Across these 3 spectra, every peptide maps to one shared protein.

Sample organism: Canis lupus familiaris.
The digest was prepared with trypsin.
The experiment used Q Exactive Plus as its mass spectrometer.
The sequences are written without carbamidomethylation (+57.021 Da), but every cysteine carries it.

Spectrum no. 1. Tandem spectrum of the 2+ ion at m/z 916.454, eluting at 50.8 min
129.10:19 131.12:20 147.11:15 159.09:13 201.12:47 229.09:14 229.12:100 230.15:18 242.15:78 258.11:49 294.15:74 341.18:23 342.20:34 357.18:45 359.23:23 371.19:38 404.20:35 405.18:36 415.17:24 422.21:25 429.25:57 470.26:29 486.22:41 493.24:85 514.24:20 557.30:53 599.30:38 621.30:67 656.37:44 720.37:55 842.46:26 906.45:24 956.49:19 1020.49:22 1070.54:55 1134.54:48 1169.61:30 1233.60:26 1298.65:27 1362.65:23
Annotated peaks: 129.10 -> y1-H2O, 147.11 -> y1, 159.09 -> immonium W, 201.12 -> a2, 229.09 -> internal-NN, 229.12 -> b2, 230.15 -> y2-CH4SO, 242.15 -> internal-LQ, 258.11 -> internal-QE, 294.15 -> y2, 342.20 -> b3, 357.18 -> internal-DLQ, 371.19 -> internal-LQE, 404.20 -> y3-H2O, 405.18 -> y3-NH3, 415.17 -> internal-NNW, 422.21 -> y3, 429.25 -> y4-CH4SO, 470.26 -> b4, 486.22 -> internal-DLQE, 493.24 -> y4, 514.24 -> internal-VNNW, 557.30 -> y5-CH4SO, 599.30 -> b5, 621.30 -> y5, 656.37 -> y6-CH4SO, 720.37 -> y6, 842.46 -> y7-CH4SO, 906.45 -> y7, 956.49 -> y8-CH4SO, 1020.49 -> y8, 1070.54 -> y9-CH4SO, 1134.54 -> y9, 1169.61 -> y10-CH4SO, 1233.60 -> y10, 1298.65 -> y11-CH4SO, 1362.65 -> y11
Best hit: LDLQEVNNWVQAQM[Oxidation]K
Confidence: 99%

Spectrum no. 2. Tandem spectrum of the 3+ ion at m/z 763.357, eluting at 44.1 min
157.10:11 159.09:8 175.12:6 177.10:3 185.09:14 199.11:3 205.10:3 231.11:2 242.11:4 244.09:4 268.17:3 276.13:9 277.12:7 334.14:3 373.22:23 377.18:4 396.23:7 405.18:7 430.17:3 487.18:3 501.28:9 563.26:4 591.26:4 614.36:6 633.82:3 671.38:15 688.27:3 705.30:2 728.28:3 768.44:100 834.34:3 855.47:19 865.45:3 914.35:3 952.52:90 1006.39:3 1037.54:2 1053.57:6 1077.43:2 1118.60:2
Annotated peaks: 157.10 -> internal-PS-CO, 159.09 -> immonium W, 175.12 -> y1, 177.10 -> internal-GF-CO, 185.09 -> internal-PS, 199.11 -> internal-TP, 205.10 -> internal-GF, 242.11 -> internal-SPG, 244.09 -> internal-NE, 268.17 -> internal-PGL, 276.13 -> b3, 277.12 -> internal-FE, 334.14 -> internal-GFE, 373.22 -> y3, 377.18 -> a4, 396.23 -> internal-PGLQ, 405.18 -> b4, 430.17 -> internal-EWN, 501.28 -> y4, 563.26 -> a5, 591.26 -> b5, 614.36 -> y5, 671.38 -> y6, 688.27 -> b6-NH3, 705.30 -> b6, 768.44 -> y7, 834.34 -> b7, 855.47 -> y8, 952.52 -> y9, 1006.39 -> b9, 1053.57 -> y10, 1077.43 -> b10
Best hit: AGFEWNEDGAGTTPSPGLQPTR
Confidence: 99%

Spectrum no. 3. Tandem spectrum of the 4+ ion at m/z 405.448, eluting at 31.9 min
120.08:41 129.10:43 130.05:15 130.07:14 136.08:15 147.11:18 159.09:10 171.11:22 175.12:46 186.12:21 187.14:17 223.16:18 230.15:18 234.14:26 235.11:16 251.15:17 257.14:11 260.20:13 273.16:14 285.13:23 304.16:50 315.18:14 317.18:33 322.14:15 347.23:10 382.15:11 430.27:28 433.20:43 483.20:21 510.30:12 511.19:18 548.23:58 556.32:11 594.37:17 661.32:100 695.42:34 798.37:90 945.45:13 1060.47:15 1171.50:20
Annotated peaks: 120.08 -> immonium F, 175.12 -> y1, 223.16 -> internal-HL-CO, 230.15 -> b2, 251.15 -> internal-HL, 257.14 -> internal-FH-CO, 285.13 -> internal-FH, 304.16 -> y2, 317.18 -> b3, 430.27 -> b4, 433.20 -> y3, 548.23 -> y4, 661.32 -> y5, 798.37 -> y6, 945.45 -> y7, 1060.47 -> y8, 1171.50 -> y9-H2O
Best hit: KTSLEDFHLDEER
Confidence: 99%

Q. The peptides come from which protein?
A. Serpin family F member 1 (SERPINF1, A0A8C0PWC9).

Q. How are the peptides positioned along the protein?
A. LDLQEVNNWVQAQMK (175-189), KTSLEDFHLDEER (225-237), AGFEWNEDGAGTTPSPGLQPTR (360-381).

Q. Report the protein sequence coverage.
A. 50 of 418 residues, which is 12%.